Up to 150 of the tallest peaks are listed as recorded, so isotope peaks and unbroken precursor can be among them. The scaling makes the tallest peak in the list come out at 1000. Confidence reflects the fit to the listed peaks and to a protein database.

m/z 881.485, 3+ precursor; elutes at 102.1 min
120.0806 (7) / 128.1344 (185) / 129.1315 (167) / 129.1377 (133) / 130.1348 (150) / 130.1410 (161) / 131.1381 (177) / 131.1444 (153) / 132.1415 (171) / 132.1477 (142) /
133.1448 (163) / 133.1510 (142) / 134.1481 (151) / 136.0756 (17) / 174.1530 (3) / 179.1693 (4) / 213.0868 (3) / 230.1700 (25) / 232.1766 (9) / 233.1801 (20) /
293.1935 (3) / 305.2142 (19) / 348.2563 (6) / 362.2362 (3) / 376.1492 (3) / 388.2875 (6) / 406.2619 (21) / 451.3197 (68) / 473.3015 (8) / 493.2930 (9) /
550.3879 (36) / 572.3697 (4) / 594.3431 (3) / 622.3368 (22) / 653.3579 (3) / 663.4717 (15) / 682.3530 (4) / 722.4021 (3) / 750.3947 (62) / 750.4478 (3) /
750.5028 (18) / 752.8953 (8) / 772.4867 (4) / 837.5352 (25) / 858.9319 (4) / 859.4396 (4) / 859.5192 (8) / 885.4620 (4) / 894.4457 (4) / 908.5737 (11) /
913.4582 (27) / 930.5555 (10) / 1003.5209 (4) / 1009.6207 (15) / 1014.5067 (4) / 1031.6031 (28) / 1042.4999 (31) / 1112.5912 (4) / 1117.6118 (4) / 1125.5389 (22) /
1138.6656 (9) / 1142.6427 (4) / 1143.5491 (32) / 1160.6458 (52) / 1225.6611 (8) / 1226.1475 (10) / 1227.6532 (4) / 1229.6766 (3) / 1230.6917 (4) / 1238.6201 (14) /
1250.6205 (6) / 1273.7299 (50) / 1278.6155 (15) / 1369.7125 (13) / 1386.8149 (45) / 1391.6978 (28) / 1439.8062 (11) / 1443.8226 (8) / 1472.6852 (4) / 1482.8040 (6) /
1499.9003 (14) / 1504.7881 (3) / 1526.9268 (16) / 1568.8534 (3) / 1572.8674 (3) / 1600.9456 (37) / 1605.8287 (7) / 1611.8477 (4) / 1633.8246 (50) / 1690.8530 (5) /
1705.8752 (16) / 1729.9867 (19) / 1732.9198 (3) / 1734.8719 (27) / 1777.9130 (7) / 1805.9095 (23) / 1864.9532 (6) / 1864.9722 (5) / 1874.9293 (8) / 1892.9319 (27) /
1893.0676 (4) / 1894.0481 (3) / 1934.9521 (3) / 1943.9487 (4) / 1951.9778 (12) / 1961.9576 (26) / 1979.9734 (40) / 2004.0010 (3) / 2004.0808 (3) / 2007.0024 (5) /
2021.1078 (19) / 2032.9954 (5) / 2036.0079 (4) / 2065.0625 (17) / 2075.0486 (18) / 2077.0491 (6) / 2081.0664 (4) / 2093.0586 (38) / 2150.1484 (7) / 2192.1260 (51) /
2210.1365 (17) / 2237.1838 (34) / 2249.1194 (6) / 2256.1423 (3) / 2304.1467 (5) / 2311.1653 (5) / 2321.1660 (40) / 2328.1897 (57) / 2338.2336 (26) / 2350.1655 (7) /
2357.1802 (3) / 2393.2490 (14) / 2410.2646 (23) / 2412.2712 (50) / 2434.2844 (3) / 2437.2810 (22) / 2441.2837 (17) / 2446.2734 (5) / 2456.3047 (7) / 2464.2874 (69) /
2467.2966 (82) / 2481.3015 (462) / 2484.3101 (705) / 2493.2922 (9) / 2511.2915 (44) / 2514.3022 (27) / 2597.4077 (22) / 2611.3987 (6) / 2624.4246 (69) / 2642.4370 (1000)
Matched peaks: 451.3197 (y(1) +K[TMTpro]), 550.3879 (y(2) +V), 663.4717 (y(3) +L), 750.5028 (y(4) +S), 837.5352 (y(5) +S), 908.5737 (y(6) +A), 1009.6207 (y(7) +T), 1160.6458 (y(8) +E[Cation:Na]), 1273.7299 (y(9) +I), 1386.8149 (y(10) +L), 1499.9003 (y(11) +L), 750.4478 (y(11)^2), 1600.9456 (y(12) +T), 1729.9867 (y(13) +E), 2021.1078 (y(15) +QY), 2150.1484 (y(16) +E), 2237.1838 (y(17) +S), 406.2619 (b(1) +[TMTpro]-T), 493.2930 (b(2) +S), 622.3368 (b(3) +E), 750.3947 (b(4) +Q), 913.4582 (b(5) +Y), 1042.4999 (b(6) +E), 1143.5491 (b(7) +T), 1369.7125 (b(9) +LL), 1482.8040 (b(10) +I), 1633.8246 (b(11) +E[Cation:Na]), 1734.8719 (b(12) +T), 1805.9095 (b(13) +A), 1892.9319 (b(14) +S), 1979.9734 (b(15) +S), 2093.0586 (b(16) +L), 2192.1260 (b(17) +V), 1142.6427 (y(8)-H2O), 2004.0808 (y(15)-NH3), 1125.5389 (b(7)-H2O), 1238.6201 (b(8)-H2O), 1874.9293 (b(14)-H2O), 1961.9576 (b(15)-H2O), 2075.0486 (b(16)-H2O), 594.3431 (a(3)), 722.4021 (a(4)), 885.4620 (a(5)), 1014.5067 (a(6)), 1605.8287 (a(11)), 1777.9130 (a(13)), 1864.9532 (a(14)), 1951.9778 (a(15)), 2065.0625 (a(16)), 2642.4370 (parent), 136.0756 (Imm-Y), 305.2142 (intact tag), 128.1344 (reporter), 129.1315 (reporter), 129.1377 (reporter), 130.1348 (reporter), 130.1410 (reporter), 131.1381 (reporter), 131.1444 (reporter), 132.1415 (reporter), 132.1477 (reporter), 133.1448 (reporter), 133.1510 (reporter), 134.1481 (reporter)
Best match: [TMTpro]-TSEQYETLLIETASSLVK[TMTpro], carrying a sodium ion in place of a proton (+21.982 Da) at an undetermined site (good)
Protein match: A-kinase anchor protein 5 (Akap5, P24587)
Neutral mass: 2641.433 Da

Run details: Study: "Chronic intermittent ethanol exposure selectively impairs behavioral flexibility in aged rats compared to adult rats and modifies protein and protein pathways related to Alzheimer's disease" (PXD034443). The biological material was derived from Rattus norvegicus. Conditions of this sample: material: hippocampus; time: aged (70 weeks old at start); tmt mix: ethanol gavage and water gavage rats; fraction: 17. Digest: trypsin. Instrument of acquisition: Q Exactive HF.